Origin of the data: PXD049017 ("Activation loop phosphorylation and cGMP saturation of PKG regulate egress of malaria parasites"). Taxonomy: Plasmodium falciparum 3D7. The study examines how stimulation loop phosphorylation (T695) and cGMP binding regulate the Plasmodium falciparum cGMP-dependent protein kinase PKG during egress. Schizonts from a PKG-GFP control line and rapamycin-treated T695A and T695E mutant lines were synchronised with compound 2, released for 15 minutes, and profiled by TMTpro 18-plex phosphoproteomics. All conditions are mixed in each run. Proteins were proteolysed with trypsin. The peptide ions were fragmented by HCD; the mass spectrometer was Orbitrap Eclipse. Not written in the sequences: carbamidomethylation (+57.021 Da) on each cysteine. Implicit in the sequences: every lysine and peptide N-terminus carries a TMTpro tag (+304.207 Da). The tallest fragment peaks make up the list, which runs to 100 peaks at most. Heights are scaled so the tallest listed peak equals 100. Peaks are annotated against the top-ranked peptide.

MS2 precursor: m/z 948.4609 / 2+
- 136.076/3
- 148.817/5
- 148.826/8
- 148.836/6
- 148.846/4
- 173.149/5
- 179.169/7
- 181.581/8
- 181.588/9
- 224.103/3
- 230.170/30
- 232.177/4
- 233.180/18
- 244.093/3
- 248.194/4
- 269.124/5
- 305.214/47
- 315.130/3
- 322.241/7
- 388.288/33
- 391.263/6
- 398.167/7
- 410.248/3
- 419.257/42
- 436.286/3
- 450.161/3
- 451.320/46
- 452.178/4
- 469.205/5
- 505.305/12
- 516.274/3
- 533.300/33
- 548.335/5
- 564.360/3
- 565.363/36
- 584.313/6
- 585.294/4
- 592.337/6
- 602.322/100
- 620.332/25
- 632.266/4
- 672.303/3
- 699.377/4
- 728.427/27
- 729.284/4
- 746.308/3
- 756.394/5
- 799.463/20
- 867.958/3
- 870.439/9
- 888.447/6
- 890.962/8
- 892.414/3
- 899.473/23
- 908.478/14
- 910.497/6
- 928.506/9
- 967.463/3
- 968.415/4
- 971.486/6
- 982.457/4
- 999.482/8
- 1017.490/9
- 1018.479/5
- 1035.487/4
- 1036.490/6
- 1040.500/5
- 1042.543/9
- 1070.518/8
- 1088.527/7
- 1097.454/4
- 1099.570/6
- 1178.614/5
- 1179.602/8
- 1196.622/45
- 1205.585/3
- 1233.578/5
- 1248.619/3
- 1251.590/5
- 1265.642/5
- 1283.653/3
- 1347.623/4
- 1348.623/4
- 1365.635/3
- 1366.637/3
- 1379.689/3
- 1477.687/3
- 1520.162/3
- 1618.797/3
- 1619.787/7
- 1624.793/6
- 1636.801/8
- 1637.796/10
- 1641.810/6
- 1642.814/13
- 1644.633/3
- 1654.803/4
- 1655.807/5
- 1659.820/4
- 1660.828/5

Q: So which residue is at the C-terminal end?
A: Lysine (K).

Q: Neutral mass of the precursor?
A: Subtract 1.00728 from the m/z and multiply the result by 2: 1894.907 Da.

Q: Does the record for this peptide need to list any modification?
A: Yes - phosphorylation on S3.

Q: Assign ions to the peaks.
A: 136.076 imm. Y | 244.093 int(NE) | 269.124 int(PGN) | 305.214 whole tag | 315.130 int(NEA) | 391.263 a1 | 398.167 int(PGNE) | 419.257 b1 | 451.320 y1 | 469.205 int(PGNEA) | 505.305 a2 | 516.274 b2-NH3 | 533.300 b2 | 548.335 y2-NH3 | 565.363 y2 | 602.322 b3-H3PO4 | 632.266 int(PGNEAY) | 672.303 a3 | 699.377 b4-H3PO4 | 728.427 y3 | 756.394 b5-H3PO4 | 799.463 y4 | 870.439 b6-H3PO4 | 899.473 p-H3PO4²⁺ | 910.497 y5-H2O | 928.506 y5 | 968.415 b6 | 999.482 b7-H3PO4 | 1042.543 y6 | 1070.518 b8-H3PO4 | 1097.454 b7 | 1099.570 y7 | 1178.614 y8-H2O | 1179.602 y8-NH3 | 1196.622 y8 | 1233.578 b9-H3PO4 | 1265.642 y9-H3PO4 | 1347.623 b10-H3PO4 | 1348.623 b10-H3PO4 isotope | 1379.689 y10-H3PO4

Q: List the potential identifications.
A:
#1 NNS(ph)PGNEAYNK (very high)

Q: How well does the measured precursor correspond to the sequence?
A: A theoretical m/z of 948.4609 puts the error at +0.1 ppm.